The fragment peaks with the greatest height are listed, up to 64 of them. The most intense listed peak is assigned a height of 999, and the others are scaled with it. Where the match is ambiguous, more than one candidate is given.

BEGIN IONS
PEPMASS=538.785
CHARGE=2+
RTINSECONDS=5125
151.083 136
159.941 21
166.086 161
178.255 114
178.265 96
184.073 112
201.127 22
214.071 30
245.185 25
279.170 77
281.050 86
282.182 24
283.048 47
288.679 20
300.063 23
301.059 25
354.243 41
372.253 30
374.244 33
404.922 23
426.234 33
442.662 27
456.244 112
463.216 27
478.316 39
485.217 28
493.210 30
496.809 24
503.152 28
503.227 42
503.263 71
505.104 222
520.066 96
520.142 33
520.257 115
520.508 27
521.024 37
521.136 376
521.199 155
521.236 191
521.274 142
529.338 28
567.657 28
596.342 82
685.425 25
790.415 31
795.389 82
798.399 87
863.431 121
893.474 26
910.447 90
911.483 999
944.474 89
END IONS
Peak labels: 911.483 = b10 | 166.086 = y1 | 798.399 = b9 | 795.389 = y8 | 596.342 = b7 | 279.170 = y2 | 426.234 = b5 | 463.216 = y4-H2O | 893.474 = b10-H2O | 282.182 = b3
First choice: APIGSGLSDLF [high, 99%]
Molecular formula: C49H77N11O16; Backbone bonds with an ion: 5 of 10; Protein: AP-1 complex subunit beta-1 (AP1B1, Q10567); Residues: 693-703; Observed mass: 1075.555 Da; Order taken from the database: A1-I3, G4-S5, G6-L7, S8-D9

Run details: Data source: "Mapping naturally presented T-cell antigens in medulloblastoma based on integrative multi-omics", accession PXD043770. The biological source of the sample is Homo sapiens. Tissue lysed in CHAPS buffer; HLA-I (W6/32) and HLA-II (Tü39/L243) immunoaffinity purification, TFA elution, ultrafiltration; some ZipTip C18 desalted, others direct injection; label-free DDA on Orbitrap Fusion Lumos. Sample details: material: brain tumor tissue; clinical group: medulloblastoma; extract: HLA class I immunoprecipitation (W6/32). No protease step here; the peptides were measured undigested. MS/MS on Orbitrap Fusion Lumos, fragmentation by CID.